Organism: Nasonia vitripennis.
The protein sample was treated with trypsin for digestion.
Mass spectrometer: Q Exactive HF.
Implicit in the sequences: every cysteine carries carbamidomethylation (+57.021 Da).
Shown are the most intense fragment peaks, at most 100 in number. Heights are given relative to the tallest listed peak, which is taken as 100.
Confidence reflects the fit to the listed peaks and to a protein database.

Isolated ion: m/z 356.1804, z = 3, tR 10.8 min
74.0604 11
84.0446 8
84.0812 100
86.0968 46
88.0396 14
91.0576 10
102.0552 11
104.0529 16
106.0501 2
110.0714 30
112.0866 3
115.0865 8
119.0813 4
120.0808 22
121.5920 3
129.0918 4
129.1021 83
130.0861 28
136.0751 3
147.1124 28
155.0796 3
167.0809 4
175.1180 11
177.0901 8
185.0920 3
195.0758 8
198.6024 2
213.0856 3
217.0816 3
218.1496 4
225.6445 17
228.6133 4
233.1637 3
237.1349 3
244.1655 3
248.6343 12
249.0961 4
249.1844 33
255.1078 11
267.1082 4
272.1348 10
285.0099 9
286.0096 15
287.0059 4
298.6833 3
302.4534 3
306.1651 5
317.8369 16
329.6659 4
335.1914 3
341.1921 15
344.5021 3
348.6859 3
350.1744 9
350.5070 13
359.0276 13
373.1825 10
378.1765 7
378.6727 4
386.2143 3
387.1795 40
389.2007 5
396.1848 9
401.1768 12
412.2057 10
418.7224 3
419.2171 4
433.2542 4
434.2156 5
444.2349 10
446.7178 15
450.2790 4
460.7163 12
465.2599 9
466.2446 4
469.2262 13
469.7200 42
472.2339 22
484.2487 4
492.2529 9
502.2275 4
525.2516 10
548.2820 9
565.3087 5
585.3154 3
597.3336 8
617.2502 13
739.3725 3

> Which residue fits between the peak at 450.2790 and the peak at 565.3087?
The distance between the peaks is 115.0297, which fits the residue mass of aspartate (D), 115.0269.

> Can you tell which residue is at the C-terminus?
K, lysine.

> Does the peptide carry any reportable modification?
None to report.

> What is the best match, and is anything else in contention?
#1 DRETDRFK, probability 0.99

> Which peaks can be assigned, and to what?
y1^2+ at 74.0604; Imm-E-H2O at 84.0446; Imm-K-NH3 at 84.0812; a1 at 88.0396; Imm-E at 102.0552; Imm-R-NH3 at 112.0866; Imm-F at 120.0808; y1-H2O at 129.1021; y1-NH3 at 130.0861; y1 at 147.1124; y3^2+ at 225.6445; b2-NH3 at 255.1078; b2 at 272.1348; y7^3+ at 317.8369; parent-H2O^3+ at 350.1744; parent-NH3^3+ at 350.5070; a3 at 373.1825; b6-H2O^2+ at 378.1765; b6^2+ at 387.1795; y6-H2O^2+ at 389.2007; b3 at 401.1768; y3-NH3 at 433.2542; y3 at 450.2790; b7^2+ at 460.7163; b4 at 502.2275; y4-NH3 at 548.2820; y4 at 565.3087; b5 at 617.2502
Further peaks fit a co-eluting peptide: RPSMIEHAK, 3+, precursor 356.86. Ions: y2 at 218.1496; b3 at 341.1921; b4 at 472.2339; y4 at 484.2487; b5 at 585.3154; y5 at 597.3336